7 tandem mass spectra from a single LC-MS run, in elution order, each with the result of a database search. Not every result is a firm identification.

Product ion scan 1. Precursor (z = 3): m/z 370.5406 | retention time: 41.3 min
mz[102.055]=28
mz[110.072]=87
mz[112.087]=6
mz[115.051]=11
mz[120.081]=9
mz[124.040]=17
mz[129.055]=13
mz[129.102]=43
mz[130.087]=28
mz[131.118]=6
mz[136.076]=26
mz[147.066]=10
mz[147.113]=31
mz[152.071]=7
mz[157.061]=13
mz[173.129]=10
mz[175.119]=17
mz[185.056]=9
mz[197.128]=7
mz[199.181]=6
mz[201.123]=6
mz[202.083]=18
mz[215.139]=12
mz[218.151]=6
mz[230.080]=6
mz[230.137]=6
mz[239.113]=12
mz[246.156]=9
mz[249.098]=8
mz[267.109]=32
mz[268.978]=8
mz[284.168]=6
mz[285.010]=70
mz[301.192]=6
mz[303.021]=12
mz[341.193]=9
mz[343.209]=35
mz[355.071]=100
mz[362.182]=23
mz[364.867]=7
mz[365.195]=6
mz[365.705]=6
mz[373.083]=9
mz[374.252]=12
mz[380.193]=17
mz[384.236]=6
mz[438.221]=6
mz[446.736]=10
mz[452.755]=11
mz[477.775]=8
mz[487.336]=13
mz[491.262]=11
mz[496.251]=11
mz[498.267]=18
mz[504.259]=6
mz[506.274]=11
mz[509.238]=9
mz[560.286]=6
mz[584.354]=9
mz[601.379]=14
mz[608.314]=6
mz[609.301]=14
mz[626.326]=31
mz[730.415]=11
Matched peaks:
147.113 → y1 +K
218.151 → y2 +A
374.252 → y3 +R
487.336 → y4 +L
601.379 → y5 +N
301.192 → y5^2
730.415 → y6 +E
267.109 → b2 +HE
380.193 → b3 +L
509.238 → b4 +E
446.736 → b7^2 +NLR
129.102 → y1-H2O
130.087 → y1-NH3
201.123 → y2-NH3
584.354 → y5-NH3
477.775 → y8-H2O^2
249.098 → b2-H2O
362.182 → b3-H2O
438.221 → b7-NH3^2
239.113 → a2
364.867 → precursor-NH3^3
384.236 → internal NLR
102.055 → Imm-E
110.072 → Imm-H
112.087 → Imm-R-NH3
Peptide call: HELENLRAK (0.99)
Modifications: none | Error: +1.0 ppm | Share of listed intensity explained: 42% | Protein: Anoctamin-10 (ANO10, Q9NW15) | Location: 130-138 | Species: Homo sapiens | Precursor neutral mass: 1108.600 Da | Stretches of unproven order: H1-E2

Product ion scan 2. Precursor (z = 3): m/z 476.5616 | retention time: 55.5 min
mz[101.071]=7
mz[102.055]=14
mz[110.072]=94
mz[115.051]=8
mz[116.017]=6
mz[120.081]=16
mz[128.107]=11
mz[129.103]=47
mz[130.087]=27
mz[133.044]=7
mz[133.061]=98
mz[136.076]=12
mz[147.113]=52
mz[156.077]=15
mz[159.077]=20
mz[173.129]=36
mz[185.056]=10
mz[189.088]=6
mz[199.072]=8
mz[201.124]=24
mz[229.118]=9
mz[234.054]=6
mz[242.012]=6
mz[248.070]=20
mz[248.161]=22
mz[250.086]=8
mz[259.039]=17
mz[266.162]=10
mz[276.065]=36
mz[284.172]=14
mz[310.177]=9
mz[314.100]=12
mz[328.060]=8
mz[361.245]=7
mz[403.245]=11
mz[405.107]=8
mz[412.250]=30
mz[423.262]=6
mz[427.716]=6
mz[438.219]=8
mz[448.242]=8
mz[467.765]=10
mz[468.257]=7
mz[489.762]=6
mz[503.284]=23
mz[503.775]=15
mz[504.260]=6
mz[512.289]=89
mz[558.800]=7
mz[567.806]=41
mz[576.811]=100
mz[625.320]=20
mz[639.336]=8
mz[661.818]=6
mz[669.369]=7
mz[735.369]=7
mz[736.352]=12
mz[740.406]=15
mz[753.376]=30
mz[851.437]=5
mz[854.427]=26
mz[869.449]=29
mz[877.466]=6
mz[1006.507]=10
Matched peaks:
147.113 → y1 +K
284.172 → y2 +H
412.250 → y8^2
512.289 → y10^2 +AE
576.811 → y11^2 +E
438.219 → y12^3 +C[Carbamidomethyl]
276.065 → b2 +DC[Carbamidomethyl]
405.107 → b3 +E
129.103 → y1-H2O
130.087 → y1-NH3
266.162 → y2-H2O
467.765 → y9-H2O^2
468.257 → y9-NH3^2
503.284 → y10-H2O^2
503.775 → y10-NH3^2
567.806 → y11-H2O^2
248.070 → a2
201.124 → internal EV-CO
229.118 → internal EV
102.055 → Imm-E
110.072 → Imm-H
133.044 → Imm-C(cam)
Peptide call: DC[Carbamidomethyl]EAEVRAAAAHK (0.90)
Modifications: carbamidomethylation on C2 | Error: +0.5 ppm | Share of listed intensity explained: 54% | Protein: Serine/threonine-protein phosphatase 2A 65 kDa regulatory subunit A beta isoform (PPP2R1B, P30154) | Location: 305-317 | Species: Homo sapiens | Precursor neutral mass: 1426.663 Da | Stretches of unproven order: A4-E5, V6-A11

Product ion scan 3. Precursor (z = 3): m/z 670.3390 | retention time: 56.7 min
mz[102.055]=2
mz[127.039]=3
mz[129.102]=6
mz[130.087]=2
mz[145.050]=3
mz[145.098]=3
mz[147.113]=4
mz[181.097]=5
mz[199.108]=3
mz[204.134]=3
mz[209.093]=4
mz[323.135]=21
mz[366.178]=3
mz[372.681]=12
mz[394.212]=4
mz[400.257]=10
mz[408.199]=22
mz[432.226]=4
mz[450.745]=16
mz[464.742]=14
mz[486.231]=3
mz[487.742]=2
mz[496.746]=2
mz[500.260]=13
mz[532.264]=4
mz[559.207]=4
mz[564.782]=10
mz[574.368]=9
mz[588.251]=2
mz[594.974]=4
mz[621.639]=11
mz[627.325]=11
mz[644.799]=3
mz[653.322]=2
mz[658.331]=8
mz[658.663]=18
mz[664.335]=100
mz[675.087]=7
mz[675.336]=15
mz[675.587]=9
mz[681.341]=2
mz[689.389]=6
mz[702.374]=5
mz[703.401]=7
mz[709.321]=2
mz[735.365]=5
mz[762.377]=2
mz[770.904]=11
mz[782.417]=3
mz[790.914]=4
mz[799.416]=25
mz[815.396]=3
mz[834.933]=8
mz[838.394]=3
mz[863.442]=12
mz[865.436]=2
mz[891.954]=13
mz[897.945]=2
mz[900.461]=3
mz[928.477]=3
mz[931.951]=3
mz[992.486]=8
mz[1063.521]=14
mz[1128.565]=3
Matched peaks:
147.113 → y1 +K
204.134 → y2 +G
574.368 → y5 +TRL
863.442 → y7 +C[Carbamidomethyl]E
432.226 → y7^2
992.486 → y8 +E
496.746 → y8^2
1063.521 → y9 +A
532.264 → y9^2
702.374 → y12^2 +RAI
770.904 → y13^2 +H
799.416 → y14^2 +G
834.933 → y15^2 +A
891.954 → y16^2 +N
594.974 → y16^3
627.325 → y17^3 +P
931.951 → b17^2
129.102 → y1-H2O
130.087 → y1-NH3
487.742 → y8-H2O^2
209.093 → b2-H2O
323.135 → b3-H2O
588.251 → b6-H2O
372.681 → b7-H2O^2
815.396 → b8-H2O
408.199 → b8-H2O^2
928.477 → b9-H2O
464.742 → b9-H2O^2
500.260 → b10-H2O^2
1128.565 → b11-H2O
564.782 → b11-H2O^2
644.799 → b12-H2O^2
709.321 → b13-H2O^2
102.055 → a1
199.108 → a2
664.335 → precursor-H2O^3
Peptide call: EPNAGHRAIAEC[Carbamidomethyl]ETRLGK (0.99)
Modifications: carbamidomethylation on C12 | Error: +2.1 ppm | Share of listed intensity explained: 69% | Protein: NAD-dependent protein deacylase sirtuin-5, mitochondrial (SIRT5, Q9NXA8) | Location: 113-130 | Species: Homo sapiens | Precursor neutral mass: 2007.995 Da | Stretches of unproven order: R7-I9, C12-E13, T14-L16

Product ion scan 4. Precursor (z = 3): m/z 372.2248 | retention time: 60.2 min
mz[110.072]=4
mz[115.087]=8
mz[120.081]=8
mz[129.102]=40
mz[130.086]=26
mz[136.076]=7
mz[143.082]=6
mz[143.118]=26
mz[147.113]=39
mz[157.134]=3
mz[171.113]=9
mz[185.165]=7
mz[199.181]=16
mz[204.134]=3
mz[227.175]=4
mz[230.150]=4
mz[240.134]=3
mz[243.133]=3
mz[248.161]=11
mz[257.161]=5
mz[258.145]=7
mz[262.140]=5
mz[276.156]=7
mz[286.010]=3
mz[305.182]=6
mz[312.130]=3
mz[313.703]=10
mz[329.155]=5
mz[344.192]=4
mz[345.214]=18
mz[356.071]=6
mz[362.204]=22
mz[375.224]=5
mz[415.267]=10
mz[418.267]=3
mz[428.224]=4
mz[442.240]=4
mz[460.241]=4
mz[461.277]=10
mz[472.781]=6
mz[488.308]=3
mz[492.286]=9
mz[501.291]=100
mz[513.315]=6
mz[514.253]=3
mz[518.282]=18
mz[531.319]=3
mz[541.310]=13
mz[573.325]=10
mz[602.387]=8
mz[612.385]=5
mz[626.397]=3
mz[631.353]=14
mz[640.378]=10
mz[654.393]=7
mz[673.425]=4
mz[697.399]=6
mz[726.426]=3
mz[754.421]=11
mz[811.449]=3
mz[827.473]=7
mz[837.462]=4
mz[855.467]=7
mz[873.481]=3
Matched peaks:
147.113 → y1 +K
248.161 → y2 +T
305.182 → y3 +G
362.204 → y4 +G
673.425 → y7 +VLV
415.267 → y8^2 +R
472.781 → y9^2 +D
501.291 → y10^2 +G
171.113 → b2 +IG
442.240 → b4 +DR
541.310 → b5 +V
654.393 → b6 +L
129.102 → y1-H2O
130.086 → y1-NH3
230.150 → y2-H2O
344.192 → y4-H2O
492.286 → y10-H2O^2
143.118 → a2
258.145 → a3
513.315 → a5
626.397 → a6
329.155 → internal GDR
428.224 → internal GDRV
Peptide call: IGDRVLVGGTK (0.65); alternatively LGDRVLVGGTK (0.35)
The sequence fits with Ile and with Leu.
Precursor neutral mass: 1113.653 Da

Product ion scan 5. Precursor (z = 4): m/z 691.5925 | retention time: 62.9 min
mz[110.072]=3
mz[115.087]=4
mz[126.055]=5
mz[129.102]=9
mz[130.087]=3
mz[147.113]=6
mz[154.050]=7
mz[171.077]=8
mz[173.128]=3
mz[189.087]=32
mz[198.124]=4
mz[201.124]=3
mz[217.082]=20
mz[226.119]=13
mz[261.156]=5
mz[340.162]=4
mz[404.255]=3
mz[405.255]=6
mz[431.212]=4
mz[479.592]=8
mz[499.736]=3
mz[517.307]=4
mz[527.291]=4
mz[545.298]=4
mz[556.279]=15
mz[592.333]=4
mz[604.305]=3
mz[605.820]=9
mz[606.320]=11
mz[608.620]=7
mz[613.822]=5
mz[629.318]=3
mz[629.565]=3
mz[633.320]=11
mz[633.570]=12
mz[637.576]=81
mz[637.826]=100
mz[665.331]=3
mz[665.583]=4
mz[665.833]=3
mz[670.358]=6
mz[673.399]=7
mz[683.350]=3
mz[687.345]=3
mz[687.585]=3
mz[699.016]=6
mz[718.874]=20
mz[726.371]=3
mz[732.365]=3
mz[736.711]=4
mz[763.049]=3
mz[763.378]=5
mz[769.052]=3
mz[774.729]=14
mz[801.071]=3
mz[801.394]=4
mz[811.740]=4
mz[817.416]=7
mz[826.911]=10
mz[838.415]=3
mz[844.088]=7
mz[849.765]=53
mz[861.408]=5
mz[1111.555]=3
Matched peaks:
147.113 → y1 +K
261.156 → y2 +N
604.305 → y5 +SQQ
732.365 → y6 +Q
861.408 → y7 +E
431.212 → y7^2
499.736 → y8^2 +H
1111.555 → y9 +L
556.279 → y9^2
699.016 → y20^3
736.711 → y21^3 +L
774.729 → y22^3 +N
817.416 → y23^3 +Q
849.765 → y24^3 +P
637.576 → y24^4
217.082 → b2 +SE
826.911 → b17^2
129.102 → y1-H2O
130.087 → y1-NH3
189.087 → a2
687.345 → precursor-NH3^4
340.162 → internal PQN
110.072 → Imm-H
637.826 → y24^4 13C
Peptide call: SEPQNLGGAAGRSRGVDLHEQSQQNK (0.90)
Modifications: none | Error: -1.3 ppm | Share of listed intensity explained: 64% | Protein: Ras-related protein Rab-5B (RAB5B, P61020) | Location: 184-209 | Species: Homo sapiens | Precursor neutral mass: 2762.341 Da | Stretches of unproven order: S1-E2, G7-D17, S22-Q24

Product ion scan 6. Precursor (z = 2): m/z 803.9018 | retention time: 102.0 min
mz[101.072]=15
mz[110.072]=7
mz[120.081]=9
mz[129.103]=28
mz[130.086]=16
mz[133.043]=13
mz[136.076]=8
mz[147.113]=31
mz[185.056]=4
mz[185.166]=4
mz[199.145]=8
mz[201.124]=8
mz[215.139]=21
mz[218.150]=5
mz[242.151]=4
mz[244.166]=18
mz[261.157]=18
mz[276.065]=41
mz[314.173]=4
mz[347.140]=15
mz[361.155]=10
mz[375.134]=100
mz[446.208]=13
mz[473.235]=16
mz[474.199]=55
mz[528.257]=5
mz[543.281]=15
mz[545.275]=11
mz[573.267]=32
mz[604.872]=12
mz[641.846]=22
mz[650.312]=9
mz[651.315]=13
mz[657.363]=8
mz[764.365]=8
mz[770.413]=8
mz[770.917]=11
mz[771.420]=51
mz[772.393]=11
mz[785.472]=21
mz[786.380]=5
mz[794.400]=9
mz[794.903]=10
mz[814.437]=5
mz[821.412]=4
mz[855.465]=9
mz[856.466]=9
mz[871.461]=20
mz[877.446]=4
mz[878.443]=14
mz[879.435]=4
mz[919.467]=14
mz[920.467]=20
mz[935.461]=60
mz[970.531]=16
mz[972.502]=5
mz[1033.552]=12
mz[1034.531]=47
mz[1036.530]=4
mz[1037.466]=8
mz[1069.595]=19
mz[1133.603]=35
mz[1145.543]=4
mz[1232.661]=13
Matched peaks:
147.113 → y1 +K
218.150 → y2 +A
651.315 → y7
821.412 → y9 +GI
878.443 → y10 +G
935.461 → y11 +G
1034.531 → y12 +V
1133.603 → y13 +V
1232.661 → y14 +V
276.065 → b2 +C[Carbamidomethyl]D
375.134 → b3 +V
474.199 → b4 +V
573.267 → b5 +V
786.380 → b8 +VGG
129.103 → y1-H2O
130.086 → y1-NH3
201.124 → y2-NH3
814.437 → y10-CH4SO
871.461 → y11-CH4SO
970.531 → y12-CH4SO
1069.595 → y13-CH4SO
657.363 → y15-H2O^2
133.043 → a1
347.140 → a3
446.208 → a4
545.275 → a5
794.903 → precursor-H2O^2
199.145 → internal VV
314.173 → internal DVV
361.155 → internal M[Oxidation]AAA
Peptide call: C[Carbamidomethyl]DVVVVGGGISGM[Oxidation]AAAK (0.99)
Modifications: carbamidomethylation on C1 and oxidation on M13 | Error: +2.2 ppm | Share of listed intensity explained: 62% | Protein: Amine oxidase [flavin-containing] B (MAOB, P27338) | Location: 5-21 | Species: Homo sapiens | Precursor neutral mass: 1605.789 Da | Stretches of unproven order: C1-D2, G9-I10, S11-A15

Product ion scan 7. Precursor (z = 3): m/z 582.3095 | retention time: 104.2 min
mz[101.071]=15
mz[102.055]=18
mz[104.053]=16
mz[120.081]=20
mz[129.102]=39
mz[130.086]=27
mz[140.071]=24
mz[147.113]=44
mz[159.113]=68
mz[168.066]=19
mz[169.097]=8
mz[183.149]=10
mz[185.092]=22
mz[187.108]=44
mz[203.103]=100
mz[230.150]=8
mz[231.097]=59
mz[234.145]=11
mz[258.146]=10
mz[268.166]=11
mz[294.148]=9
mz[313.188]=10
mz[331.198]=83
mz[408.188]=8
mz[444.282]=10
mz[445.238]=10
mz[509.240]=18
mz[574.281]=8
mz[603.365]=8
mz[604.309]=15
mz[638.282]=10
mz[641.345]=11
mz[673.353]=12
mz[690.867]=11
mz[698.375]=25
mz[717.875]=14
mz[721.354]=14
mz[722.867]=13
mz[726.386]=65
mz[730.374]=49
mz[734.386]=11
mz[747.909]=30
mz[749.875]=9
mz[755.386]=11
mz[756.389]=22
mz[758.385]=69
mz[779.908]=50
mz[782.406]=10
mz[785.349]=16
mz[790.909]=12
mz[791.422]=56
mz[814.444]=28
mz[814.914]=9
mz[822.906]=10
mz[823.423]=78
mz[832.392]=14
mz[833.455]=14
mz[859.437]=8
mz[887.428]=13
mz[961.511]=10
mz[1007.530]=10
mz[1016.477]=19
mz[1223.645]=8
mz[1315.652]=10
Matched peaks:
147.113 → y1 +K
234.145 → y2 +S
331.198 → y3 +P
444.282 → y4 +L
604.309 → y5 +C[Carbamidomethyl]
814.444 → y7 +PI
673.353 → y11^2
730.374 → y12^2 +N
779.908 → y13^2 +V
823.423 → y14^2 +S
187.108 → b2 +VS
756.389 → b13^2
129.102 → y1-H2O
130.086 → y1-NH3
313.188 → y3-H2O
294.148 → y5-NH3^2
698.375 → y12-CH4SO^2
747.909 → y13-CH4SO^2
791.422 → y14-CH4SO^2
814.914 → y14-NH3^2
169.097 → b2-H2O
268.166 → b3-H2O
159.113 → a2
185.092 → internal PS
102.055 → Imm-E
104.053 → Imm-M
Peptide call: VSVNERVM[Oxidation]PIC[Carbamidomethyl]LPSK (0.99)
Modifications: oxidation on M8 and carbamidomethylation on C11 | Error: +3.2 ppm | Share of listed intensity explained: 53% | Protein: Haptoglobin (HP, P00738) | Location: 256-270 | Species: Homo sapiens | Precursor neutral mass: 1743.907 Da | Stretches of unproven order: E5-M8, P9-I10

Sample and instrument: Biological source: Homo sapiens. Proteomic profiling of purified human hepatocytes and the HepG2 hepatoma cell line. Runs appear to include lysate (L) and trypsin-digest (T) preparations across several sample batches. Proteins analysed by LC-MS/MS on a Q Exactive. Sample conditions: method: Q Exactive, LC-MS/MS. The protease here was trypsin. Fragmentation = HCD.